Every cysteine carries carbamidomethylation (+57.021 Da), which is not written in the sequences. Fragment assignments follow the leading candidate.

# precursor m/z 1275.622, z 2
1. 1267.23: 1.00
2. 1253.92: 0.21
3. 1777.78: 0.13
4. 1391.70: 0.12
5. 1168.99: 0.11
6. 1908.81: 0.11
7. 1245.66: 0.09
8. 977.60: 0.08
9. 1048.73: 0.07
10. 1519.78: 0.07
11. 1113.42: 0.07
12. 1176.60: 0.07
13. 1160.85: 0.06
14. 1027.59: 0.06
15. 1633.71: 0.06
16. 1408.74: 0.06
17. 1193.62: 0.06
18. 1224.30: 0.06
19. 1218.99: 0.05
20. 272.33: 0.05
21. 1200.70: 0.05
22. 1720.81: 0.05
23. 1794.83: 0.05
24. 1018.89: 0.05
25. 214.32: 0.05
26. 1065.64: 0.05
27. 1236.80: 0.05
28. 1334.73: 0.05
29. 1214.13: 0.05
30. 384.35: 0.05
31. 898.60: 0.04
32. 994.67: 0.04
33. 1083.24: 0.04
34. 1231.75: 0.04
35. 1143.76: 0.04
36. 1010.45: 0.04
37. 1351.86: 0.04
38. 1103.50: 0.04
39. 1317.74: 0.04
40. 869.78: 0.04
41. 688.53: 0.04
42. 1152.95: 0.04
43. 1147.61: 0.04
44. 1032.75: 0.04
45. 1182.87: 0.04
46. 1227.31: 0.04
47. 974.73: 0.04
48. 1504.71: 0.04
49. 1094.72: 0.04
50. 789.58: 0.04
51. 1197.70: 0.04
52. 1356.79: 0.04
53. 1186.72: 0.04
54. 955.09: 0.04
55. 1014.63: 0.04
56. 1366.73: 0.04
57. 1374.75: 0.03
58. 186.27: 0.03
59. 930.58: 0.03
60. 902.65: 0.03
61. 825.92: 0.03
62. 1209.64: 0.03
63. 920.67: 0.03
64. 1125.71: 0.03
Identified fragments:
1253.92: b13-NH3
1777.78: y18-NH3
1391.70: y14-NH3
1168.99: y23^2+
1908.81: y19-NH3
977.60: y9-NH3
1519.78: y15-NH3
1176.60: y11-NH3
1027.59: y20^2+
1633.71: y16-NH3
1408.74: y14
1193.62: y11
272.33: y2
1720.81: y17-NH3
1794.83: y18
214.32: b2
1065.64: y10
1334.73: y13-NH3
384.35: b4
994.67: y9
1351.86: y13
688.53: y6-NH3
789.58: y7-NH3
1014.63: b10
186.27: a2
825.92: y16^2+
1125.71: b11-NH3
Ranking:
1) NVIGLQMGSNQGASQAGMTGYGRPR, probability 99%
Mods: none; Elemental formula: C104H172N36O35S2; Theoretical neutral mass: 2549.2227 Da; Intensity explained: 41%; Cleavages seen: 12 of 24; Residues the ladder does not order: N1-V2, I3-G4, Q6-M7, G8-S9, A13-S14, G17-R23, P24-R25

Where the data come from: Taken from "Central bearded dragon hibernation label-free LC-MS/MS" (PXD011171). The origin of the sample is Pogona vitticeps. Protease used: trypsin. Spectrometer: Orbitrap Fusion Lumos. The fragment scans are low resolution (about ±0.5 m/z).